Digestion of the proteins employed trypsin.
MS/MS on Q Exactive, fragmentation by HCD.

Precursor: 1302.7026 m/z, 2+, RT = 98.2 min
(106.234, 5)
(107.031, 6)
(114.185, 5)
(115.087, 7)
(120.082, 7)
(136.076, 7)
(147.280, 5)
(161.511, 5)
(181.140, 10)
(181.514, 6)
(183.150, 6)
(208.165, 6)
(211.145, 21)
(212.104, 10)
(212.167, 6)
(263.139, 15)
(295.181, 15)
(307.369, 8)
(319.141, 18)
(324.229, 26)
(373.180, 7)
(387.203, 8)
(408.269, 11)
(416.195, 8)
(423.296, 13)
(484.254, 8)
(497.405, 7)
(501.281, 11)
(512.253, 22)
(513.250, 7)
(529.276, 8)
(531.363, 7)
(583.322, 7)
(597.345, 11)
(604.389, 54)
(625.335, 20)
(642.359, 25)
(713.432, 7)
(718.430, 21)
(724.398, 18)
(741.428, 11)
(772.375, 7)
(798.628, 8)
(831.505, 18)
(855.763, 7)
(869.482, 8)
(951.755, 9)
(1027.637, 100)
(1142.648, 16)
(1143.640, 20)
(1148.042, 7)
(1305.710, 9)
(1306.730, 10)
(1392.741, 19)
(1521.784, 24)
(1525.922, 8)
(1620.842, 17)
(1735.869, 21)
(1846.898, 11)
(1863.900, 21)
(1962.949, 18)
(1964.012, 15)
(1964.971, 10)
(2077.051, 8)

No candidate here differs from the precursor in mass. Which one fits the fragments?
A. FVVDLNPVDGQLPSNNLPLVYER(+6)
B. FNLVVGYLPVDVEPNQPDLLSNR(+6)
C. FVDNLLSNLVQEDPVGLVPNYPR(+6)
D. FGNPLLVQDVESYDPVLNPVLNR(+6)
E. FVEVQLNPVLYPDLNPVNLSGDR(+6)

D
Matched ions (b and y): 1 for A, 2 for B, 1 for C, 20 for D and 1 for E.

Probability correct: 99%
Assignments: 120.082 imm F | 136.076 imm Y | 181.140 y1 | 183.150 int PL-CO | 211.145 int PL | 212.104 int NP | 295.181 y2 | 319.141 b3 | 324.229 int PLL | 408.269 y3 | 416.195 b4 | 423.296 int PLLV | 501.281 a5 | 512.253 b5-NH3 | 529.276 b5 | 604.389 y5 | 625.335 b6-NH3 | 642.359 b6 | 713.432 a7 | 718.430 y6 | 724.398 b7-NH3 | 741.428 b7 | 831.505 y7 | 869.482 b8 | 1027.637 y9 | 1142.648 y10 | 1143.640 y20++ | 1305.710 y11 | 1392.741 y12 | 1521.784 y13 | 1620.842 y14 | 1735.869 y15 | 1846.898 y16-NH3